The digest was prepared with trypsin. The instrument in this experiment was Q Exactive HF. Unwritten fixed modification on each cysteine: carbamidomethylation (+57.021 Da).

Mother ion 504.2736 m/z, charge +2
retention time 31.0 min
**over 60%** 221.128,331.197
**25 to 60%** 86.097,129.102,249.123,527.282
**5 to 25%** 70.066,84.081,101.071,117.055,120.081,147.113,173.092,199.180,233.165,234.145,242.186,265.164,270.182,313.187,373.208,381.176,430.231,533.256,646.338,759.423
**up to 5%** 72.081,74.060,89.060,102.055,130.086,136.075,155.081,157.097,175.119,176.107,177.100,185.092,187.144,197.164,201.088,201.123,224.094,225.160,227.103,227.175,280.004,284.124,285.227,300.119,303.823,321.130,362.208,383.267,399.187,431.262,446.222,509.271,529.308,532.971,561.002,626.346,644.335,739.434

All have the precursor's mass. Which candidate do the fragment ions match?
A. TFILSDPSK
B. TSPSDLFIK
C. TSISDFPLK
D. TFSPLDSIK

A, that is, TFILSDPSK.

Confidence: 0.99
Ions assigned:
- y1, 147.113
- y2, 234.145
- y3, 331.197
- y4, 446.222
- y5, 533.256
- y6, 646.338
- y7, 759.423
- b2, 249.123
- b3, 362.208
- y1-H2O, 129.102
- y1-NH3, 130.086
- y3-H2O, 313.187
- a1, 74.060
- a2, 221.128
- internal-PS-CO, 157.097
- internal-PS, 185.092
- internal-IL-CO, 199.180
- internal-LS, 201.123
- internal-IL, 227.175
- internal-SDP, 300.119
- immonium P, 70.066
- immonium K-NH3, 84.081
- immonium L/I, 86.097
- immonium F, 120.081